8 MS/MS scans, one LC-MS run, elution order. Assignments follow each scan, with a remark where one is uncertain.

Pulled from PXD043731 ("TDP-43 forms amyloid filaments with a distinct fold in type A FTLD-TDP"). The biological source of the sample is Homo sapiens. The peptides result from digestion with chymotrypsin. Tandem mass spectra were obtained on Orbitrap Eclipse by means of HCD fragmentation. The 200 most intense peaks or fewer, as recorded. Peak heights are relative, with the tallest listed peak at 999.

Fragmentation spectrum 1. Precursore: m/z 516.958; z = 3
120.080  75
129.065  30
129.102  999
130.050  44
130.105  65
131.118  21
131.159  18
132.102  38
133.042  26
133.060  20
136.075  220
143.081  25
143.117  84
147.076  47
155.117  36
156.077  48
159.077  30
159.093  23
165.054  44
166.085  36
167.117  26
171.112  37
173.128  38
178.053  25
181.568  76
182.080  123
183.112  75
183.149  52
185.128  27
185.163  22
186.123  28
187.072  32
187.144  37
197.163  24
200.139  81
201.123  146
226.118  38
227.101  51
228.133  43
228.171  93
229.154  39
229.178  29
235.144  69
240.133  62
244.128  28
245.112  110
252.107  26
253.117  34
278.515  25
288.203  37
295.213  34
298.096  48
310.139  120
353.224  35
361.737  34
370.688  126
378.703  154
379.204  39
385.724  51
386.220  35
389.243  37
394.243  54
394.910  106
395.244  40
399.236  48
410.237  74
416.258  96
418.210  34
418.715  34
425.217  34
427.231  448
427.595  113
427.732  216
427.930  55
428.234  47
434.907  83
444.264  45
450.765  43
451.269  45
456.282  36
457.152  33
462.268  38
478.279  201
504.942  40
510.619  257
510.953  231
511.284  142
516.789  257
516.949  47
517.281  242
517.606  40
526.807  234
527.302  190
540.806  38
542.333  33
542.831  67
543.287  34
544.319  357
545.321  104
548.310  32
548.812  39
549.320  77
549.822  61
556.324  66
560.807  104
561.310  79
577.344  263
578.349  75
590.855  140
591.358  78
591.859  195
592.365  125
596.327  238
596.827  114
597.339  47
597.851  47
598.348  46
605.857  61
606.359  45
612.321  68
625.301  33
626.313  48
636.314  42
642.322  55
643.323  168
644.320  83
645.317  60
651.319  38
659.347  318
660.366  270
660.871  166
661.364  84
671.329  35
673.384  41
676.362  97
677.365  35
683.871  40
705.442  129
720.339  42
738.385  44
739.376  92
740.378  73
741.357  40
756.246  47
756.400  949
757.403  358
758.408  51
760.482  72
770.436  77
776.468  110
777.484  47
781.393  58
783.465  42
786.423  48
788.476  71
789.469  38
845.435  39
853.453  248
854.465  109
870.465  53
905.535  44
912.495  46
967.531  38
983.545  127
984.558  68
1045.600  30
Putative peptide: EVKASEQAKVVRGF via the M+1 peak
Reliability: high
Next best: n/a
Labelled peaks: 120.080 -> immonium F; 166.085 -> y1; 201.123 -> a2; 353.224 -> y6²⁺; 410.237 -> b4-H2O; 444.264 -> y8-NH3²⁺; 478.279 -> y4; 510.619 -> precursor-H2O³⁺; 510.953 -> precursor-H2O³⁺+i; 511.284 -> precursor-H2O³⁺+2i; 560.807 -> y10²⁺; 561.310 -> y10²⁺+i; 577.344 -> y5; 578.349 -> y5+i; 596.327 -> y11²⁺; 596.827 -> y11²⁺+i; 626.313 -> b6-H2O; 660.366 -> y12²⁺; 660.871 -> y12²⁺+i; 705.442 -> y6; 776.468 -> y7

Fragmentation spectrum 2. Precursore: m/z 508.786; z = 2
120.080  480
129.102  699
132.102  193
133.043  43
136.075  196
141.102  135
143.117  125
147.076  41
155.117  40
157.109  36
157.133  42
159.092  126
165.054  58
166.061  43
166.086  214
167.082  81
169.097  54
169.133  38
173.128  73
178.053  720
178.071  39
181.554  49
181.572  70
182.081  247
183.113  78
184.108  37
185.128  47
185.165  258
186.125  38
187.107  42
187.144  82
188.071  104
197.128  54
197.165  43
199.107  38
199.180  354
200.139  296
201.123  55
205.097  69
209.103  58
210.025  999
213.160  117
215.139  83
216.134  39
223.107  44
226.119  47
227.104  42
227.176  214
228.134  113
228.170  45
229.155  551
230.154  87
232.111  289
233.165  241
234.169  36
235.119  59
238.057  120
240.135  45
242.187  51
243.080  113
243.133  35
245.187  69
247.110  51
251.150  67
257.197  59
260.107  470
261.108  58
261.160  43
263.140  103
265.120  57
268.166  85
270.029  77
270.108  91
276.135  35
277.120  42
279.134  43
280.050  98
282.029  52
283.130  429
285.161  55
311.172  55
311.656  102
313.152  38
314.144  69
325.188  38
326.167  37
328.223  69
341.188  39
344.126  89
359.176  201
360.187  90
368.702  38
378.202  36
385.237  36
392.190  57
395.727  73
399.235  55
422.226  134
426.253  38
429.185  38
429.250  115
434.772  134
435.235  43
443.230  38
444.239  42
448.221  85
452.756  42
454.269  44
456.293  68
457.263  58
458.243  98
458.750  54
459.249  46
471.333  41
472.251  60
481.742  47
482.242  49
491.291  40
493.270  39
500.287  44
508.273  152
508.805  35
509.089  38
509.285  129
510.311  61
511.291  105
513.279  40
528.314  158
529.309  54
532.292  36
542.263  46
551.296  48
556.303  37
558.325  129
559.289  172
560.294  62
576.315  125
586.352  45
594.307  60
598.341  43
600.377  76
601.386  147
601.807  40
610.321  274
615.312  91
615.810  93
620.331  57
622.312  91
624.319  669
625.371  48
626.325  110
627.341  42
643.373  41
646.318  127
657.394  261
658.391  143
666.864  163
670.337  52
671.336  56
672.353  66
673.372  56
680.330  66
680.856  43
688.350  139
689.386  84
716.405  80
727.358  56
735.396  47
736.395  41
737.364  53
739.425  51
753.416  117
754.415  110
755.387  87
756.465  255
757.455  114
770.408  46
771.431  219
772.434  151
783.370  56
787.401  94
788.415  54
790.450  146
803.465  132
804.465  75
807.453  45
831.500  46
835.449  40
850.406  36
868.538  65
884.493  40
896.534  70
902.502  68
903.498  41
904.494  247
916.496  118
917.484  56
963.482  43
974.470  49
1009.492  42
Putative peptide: VC[+57.0215]VVKSNPL via the M+1 peak
Reliability: high
Next best: n/a
Labelled peaks: 132.102 -> y1; 133.043 -> immonium C(cam); 229.155 -> y2; 232.111 -> a2; 260.107 -> b2; 261.108 -> b2+i; 285.161 -> b5-NH3²⁺; 325.188 -> y3-H2O; 359.176 -> b3; 458.243 -> b4; 459.249 -> b4+i; 558.325 -> y5; 657.394 -> y6; 673.372 -> b6; 756.465 -> y7; 916.496 -> y8

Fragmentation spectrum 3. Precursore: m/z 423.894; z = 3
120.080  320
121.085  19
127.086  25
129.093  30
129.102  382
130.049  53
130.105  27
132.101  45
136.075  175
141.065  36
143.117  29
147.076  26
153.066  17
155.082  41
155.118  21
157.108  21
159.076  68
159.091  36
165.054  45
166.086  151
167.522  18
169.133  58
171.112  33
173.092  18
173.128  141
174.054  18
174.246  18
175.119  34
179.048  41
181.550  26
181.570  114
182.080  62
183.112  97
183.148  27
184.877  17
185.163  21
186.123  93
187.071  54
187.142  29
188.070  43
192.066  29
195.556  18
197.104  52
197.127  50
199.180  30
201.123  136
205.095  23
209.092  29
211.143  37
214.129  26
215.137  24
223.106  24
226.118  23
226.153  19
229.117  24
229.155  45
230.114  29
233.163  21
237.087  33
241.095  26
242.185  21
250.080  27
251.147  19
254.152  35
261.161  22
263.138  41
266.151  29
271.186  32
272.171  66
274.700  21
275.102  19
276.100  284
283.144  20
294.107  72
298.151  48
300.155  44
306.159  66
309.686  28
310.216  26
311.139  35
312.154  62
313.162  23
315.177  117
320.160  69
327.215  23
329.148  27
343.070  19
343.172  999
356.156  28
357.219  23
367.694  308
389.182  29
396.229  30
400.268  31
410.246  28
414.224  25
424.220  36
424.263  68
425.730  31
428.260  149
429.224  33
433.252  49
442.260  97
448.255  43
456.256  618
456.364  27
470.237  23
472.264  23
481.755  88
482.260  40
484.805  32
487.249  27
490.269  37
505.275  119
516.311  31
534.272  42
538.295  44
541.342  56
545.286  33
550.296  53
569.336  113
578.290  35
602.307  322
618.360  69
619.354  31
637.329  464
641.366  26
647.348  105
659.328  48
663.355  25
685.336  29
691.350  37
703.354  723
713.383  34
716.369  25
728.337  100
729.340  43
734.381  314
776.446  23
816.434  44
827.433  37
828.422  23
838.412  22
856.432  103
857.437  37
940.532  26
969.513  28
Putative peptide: LGELKGRGEYF via the M+1 peak
Reliability: fairly high
Next best: n/a
Labelled peaks: 120.080 -> immonium F; 121.085 -> immonium F+i; 136.075 -> immonium Y; 143.117 -> a2; 166.086 -> y1; 171.112 -> b2; 300.155 -> b3; 311.139 -> y2-H2O; 329.148 -> y2; 356.156 -> y6-NH3²⁺; 541.342 -> b5; 578.290 -> y10²⁺; 728.337 -> y6; 729.340 -> y6+i; 838.412 -> y7-H2O; 856.432 -> y7; 857.437 -> y7+i; 940.532 -> b9; 969.513 -> y8

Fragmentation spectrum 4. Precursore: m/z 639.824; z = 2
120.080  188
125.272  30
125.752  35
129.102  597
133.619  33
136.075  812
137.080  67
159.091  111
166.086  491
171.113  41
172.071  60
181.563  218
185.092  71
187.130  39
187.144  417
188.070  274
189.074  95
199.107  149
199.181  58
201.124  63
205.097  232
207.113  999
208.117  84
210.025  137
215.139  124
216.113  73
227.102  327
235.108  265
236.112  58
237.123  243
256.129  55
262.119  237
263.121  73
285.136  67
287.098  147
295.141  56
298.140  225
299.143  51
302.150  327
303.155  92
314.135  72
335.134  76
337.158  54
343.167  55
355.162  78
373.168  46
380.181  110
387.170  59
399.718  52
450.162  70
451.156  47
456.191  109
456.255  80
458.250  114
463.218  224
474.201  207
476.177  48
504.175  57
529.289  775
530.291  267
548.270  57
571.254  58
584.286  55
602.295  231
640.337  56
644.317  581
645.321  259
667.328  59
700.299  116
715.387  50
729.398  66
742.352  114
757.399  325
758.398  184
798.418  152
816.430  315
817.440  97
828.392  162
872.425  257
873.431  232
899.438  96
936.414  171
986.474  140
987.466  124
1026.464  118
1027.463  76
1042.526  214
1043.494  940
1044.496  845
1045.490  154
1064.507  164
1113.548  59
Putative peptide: TLKPGTMSPEAF
Reliability: high
Next best: n/a
Labelled peaks: 120.080 -> immonium F; 166.086 -> y1; 187.144 -> a2; 215.139 -> b2; 237.123 -> y2; 256.129 -> int(PGT); 298.140 -> int(PEA); 299.143 -> int(PEA)+i; 314.135 -> int(SPE); 387.170 -> int(PGTM); 399.718 -> b8-H2O²⁺; 463.218 -> y4; 474.201 -> int(PGTMS); 571.254 -> int(PGTMSP); 729.398 -> b7; 798.418 -> b8-H2O; 816.430 -> b8; 817.440 -> b8+i; 936.414 -> y9; 1042.526 -> b10; 1064.507 -> y10; 1113.548 -> b11

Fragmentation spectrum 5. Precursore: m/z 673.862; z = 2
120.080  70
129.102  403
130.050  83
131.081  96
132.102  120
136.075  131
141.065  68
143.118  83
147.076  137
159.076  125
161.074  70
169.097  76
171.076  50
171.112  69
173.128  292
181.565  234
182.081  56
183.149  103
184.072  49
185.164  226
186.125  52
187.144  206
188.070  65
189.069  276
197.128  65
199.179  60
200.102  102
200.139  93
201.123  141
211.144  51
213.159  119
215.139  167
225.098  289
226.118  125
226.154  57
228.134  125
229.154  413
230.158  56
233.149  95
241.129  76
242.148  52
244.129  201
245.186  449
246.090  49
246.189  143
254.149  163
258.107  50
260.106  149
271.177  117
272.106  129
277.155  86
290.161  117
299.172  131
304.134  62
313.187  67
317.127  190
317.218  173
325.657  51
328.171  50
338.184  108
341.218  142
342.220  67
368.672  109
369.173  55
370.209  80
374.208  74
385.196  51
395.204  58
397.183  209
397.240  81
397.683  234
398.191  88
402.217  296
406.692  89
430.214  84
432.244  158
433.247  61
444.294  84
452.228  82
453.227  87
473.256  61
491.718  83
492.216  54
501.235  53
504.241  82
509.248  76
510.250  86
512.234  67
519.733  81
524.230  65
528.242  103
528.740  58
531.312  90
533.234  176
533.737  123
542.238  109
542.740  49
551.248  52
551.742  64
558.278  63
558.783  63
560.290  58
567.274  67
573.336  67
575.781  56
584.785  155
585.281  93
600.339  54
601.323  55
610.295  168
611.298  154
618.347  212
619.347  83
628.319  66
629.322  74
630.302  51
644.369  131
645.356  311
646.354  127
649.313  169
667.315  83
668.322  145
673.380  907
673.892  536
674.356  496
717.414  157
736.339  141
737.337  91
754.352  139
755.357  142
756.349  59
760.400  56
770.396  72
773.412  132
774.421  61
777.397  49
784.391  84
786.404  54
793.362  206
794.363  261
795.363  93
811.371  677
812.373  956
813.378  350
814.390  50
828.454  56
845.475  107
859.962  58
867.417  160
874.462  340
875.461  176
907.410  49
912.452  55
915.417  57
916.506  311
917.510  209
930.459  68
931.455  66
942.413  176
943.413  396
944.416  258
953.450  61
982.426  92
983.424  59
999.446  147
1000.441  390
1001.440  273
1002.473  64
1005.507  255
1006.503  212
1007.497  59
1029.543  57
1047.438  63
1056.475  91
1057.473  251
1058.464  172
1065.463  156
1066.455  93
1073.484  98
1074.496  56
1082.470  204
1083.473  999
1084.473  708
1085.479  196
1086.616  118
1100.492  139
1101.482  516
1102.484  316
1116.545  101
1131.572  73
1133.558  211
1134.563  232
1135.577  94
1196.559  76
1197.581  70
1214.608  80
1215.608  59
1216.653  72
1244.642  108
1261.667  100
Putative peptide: MGAGIAQVSVDKGL via the M+1 peak
Reliability: fairly high
Next best: n/a
Labelled peaks: 132.102 -> y1; 161.074 -> a2; 171.112 -> y2-H2O; 189.069 -> b2; 260.106 -> b3; 317.127 -> b4; 317.218 -> y3; 402.217 -> a5; 430.214 -> b5; 432.244 -> y4; 433.247 -> y4+i; 531.312 -> y5; 600.339 -> y6-H2O; 601.323 -> y6-NH3; 618.347 -> y6; 619.347 -> y6+i; 717.414 -> y7; 828.454 -> y8-NH3; 845.475 -> y8; 916.506 -> y9; 917.510 -> y9+i; 1086.616 -> y11; 1197.581 -> b13-NH3; 1214.608 -> b13; 1215.608 -> b13+i

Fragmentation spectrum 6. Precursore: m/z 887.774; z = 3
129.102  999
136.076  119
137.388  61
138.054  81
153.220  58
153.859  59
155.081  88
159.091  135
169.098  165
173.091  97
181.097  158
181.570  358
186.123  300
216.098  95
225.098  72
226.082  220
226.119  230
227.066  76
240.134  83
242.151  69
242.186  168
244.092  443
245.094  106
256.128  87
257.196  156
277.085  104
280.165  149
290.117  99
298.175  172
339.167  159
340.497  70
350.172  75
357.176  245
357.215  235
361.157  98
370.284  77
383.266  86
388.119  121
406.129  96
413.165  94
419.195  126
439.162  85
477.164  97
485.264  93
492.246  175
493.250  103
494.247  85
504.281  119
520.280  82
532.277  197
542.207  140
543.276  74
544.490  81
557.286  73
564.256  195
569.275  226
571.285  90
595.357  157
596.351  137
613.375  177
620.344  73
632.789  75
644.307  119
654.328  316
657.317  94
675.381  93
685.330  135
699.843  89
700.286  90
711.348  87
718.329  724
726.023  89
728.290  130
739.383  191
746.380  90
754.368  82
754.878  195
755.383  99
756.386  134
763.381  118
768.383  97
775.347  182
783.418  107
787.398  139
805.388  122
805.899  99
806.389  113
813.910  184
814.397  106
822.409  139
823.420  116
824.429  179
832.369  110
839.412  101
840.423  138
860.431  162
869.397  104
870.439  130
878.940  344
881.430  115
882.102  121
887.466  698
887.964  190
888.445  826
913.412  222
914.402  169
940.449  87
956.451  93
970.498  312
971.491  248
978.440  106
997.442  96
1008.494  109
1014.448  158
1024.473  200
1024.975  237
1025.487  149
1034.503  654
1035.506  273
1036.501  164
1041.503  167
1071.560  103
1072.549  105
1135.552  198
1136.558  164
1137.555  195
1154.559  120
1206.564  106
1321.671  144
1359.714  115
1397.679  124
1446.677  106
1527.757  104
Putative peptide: QDIKKPAEDEWGKTPDAMKAAM[+15.9949]AL via the M+1 peak
Reliability: medium
Next best: QDIKKPAEDEWGKTPDAM[+15.9949]KAAMAL via the M+1 peak, very low
The site of the modification is ambiguous.
Labelled peaks (best match): 159.091 -> immonium W; 216.098 -> a2; 226.082 -> b2-H2O; 227.066 -> b2-NH3; 244.092 -> b2; 245.094 -> b2+i; 290.117 -> int(AAM[+15.9949]); 339.167 -> b3-H2O; 350.172 -> y3; 357.176 -> b3; 357.215 -> y4-CH4SO; 413.165 -> int(PAED); 485.264 -> b4; 492.246 -> y5; 493.250 -> y5+i; 542.207 -> int(PAEDE); 569.275 -> b10-NH3²⁺; 595.357 -> b5-H2O; 596.351 -> b5-NH3; 613.375 -> b5; 620.344 -> y6; 728.290 -> int(PAEDEW); 754.368 -> b13-H2O²⁺; 754.878 -> b13-NH3²⁺; 755.383 -> b13-NH3²⁺+i; 763.381 -> b13²⁺; 805.388 -> y8-NH3; 806.389 -> y8-NH3+i; 813.910 -> b14²⁺; 822.409 -> y8; 823.420 -> y8+i; 881.430 -> precursor-H2O³⁺; 940.449 -> y17²⁺; 970.498 -> y10-CH4SO; 1008.494 -> b9-NH3; 1024.473 -> y19²⁺; 1024.975 -> y19²⁺+i; 1034.503 -> y10; 1035.506 -> y10+i; 1036.501 -> y10+2i; 1135.552 -> y11; 1136.558 -> y11+i; 1137.555 -> b10-NH3; 1154.559 -> b10; 1397.679 -> b12

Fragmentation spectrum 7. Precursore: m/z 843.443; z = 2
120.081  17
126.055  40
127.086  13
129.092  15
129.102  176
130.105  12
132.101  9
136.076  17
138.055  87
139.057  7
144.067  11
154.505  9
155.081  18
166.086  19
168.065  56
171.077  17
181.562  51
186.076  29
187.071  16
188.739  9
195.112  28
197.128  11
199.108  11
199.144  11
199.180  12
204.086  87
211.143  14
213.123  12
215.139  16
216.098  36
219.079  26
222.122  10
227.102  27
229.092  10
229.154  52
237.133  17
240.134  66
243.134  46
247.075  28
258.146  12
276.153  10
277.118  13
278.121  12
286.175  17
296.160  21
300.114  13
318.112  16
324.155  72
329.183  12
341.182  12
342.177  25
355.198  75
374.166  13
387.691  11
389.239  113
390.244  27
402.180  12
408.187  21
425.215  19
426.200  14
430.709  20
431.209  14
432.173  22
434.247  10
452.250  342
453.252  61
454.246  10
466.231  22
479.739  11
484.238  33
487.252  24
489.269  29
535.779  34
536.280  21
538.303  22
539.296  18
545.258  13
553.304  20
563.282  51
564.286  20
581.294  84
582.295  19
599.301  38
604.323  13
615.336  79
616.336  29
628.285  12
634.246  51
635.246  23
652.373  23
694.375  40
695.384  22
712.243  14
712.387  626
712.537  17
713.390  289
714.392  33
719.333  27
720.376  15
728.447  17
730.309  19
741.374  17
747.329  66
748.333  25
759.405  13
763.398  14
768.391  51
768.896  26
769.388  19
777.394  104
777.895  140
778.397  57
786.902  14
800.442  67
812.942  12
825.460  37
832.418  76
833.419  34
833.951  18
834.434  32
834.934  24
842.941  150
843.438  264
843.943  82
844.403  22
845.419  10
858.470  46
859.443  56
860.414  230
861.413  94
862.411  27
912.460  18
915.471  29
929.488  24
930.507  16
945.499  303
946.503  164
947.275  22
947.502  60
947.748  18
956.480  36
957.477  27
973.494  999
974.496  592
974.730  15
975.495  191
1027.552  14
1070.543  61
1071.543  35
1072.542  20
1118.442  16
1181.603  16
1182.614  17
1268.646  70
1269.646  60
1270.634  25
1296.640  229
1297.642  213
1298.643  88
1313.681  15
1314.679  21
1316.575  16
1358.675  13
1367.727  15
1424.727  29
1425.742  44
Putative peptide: DMAC[+57.0215]RIILPPEKEL via the M+1 peak
Reliability: high
Next best: n/a
Labelled peaks: 132.101 -> y1; 195.112 -> int(PP); 199.108 -> int(PE-CO); 211.143 -> int(LP); 219.079 -> a2; 227.102 -> int(PE); 240.134 -> int(EK-H2O); 243.134 -> y2-H2O; 247.075 -> b2; 258.146 -> int(EK); 318.112 -> b3; 324.155 -> int(PPE); 355.198 -> int(PEK); 389.239 -> y3; 390.244 -> y3+i; 430.709 -> b7²⁺; 431.209 -> b7²⁺+i; 452.250 -> int(PPEK); 453.252 -> int(PPEK)+i; 484.238 -> int(PEKE); 487.252 -> b8²⁺; 535.779 -> b9²⁺; 536.280 -> b9²⁺+i; 581.294 -> int(PPEKE); 582.295 -> int(PPEKE)+i; 615.336 -> y5; 616.336 -> y5+i; 634.246 -> b5; 635.246 -> b5+i; 694.375 -> y6-H2O; 695.384 -> y6-H2O+i; 712.387 -> y6; 713.390 -> y6+i; 714.392 -> y6+2i; 719.333 -> a6; 730.309 -> b6-NH3; 747.329 -> b6; 748.333 -> b6+i; 768.391 -> b13-H2O²⁺; 768.896 -> b13-H2O²⁺+i; 777.394 -> b13²⁺; 777.895 -> b13²⁺+i; 778.397 -> b13²⁺+2i; 832.418 -> a7; 833.419 -> a7+i; 834.434 -> precursor-NH3²⁺; 834.934 -> precursor-NH3²⁺+i; 842.941 -> precursor²⁺; 843.438 -> precursor²⁺+i; 843.943 -> precursor²⁺+2i; 860.414 -> b7; 861.413 -> b7+i; 862.411 -> b7+2i; 945.499 -> a8; 946.503 -> a8+i; 947.502 -> a8+2i; 956.480 -> b8-NH3; 957.477 -> b8-NH3+i; 973.494 -> b8; 974.496 -> b8+i; 975.495 -> b8+2i; 1070.543 -> b9; 1071.543 -> b9+i; 1072.542 -> b9+2i; 1268.646 -> a11; 1269.646 -> a11+i; 1296.640 -> b11; 1297.642 -> b11+i; 1298.643 -> b11+2i; 1424.727 -> b12; 1425.742 -> b12+i

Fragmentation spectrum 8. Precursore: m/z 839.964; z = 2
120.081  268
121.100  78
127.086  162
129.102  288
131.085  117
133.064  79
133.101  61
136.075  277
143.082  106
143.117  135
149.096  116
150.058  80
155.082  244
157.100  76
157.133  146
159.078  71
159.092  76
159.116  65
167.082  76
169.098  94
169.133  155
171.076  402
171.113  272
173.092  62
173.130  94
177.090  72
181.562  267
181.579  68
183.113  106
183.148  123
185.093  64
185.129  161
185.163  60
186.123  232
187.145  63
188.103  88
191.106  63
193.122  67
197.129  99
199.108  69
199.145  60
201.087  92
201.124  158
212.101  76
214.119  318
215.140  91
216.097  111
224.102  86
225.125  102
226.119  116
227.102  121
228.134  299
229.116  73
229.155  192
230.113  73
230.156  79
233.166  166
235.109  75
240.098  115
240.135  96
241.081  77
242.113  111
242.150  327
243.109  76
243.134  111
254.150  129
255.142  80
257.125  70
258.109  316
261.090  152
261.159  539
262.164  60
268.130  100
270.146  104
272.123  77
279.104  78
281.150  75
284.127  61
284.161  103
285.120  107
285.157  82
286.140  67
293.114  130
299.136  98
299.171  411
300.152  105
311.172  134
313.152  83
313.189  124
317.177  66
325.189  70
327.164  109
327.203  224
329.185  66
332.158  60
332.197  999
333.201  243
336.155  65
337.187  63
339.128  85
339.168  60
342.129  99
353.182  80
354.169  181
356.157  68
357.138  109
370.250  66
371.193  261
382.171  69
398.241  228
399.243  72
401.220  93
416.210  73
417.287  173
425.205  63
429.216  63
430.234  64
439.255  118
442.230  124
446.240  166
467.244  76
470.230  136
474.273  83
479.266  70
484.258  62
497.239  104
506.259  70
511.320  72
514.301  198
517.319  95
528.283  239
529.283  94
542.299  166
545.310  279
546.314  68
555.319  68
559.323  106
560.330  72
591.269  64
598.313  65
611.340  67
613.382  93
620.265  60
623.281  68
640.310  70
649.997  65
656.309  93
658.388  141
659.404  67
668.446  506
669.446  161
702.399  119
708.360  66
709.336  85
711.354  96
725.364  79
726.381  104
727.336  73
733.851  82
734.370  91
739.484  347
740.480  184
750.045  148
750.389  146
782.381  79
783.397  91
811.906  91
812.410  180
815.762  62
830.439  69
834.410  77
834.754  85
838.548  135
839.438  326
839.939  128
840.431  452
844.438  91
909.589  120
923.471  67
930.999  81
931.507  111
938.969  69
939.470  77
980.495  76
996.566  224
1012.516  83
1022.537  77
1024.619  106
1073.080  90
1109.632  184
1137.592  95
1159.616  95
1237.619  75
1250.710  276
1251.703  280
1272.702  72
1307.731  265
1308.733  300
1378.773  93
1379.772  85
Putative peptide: VAEAGPEDAVAPGLRLL via the M+1 peak
Reliability: fairly high
Next best: n/a
Labelled peaks: 143.117 -> a2; 171.113 -> b2; 300.152 -> b3; 353.182 -> b4-H2O; 371.193 -> b4; 668.446 -> y6; 669.446 -> y6+i; 739.484 -> y7; 909.589 -> y9; 1024.619 -> y10; 1250.710 -> y12; 1251.703 -> y12+i; 1307.731 -> y13; 1308.733 -> y13+i; 1378.773 -> y14; 1379.772 -> y14+i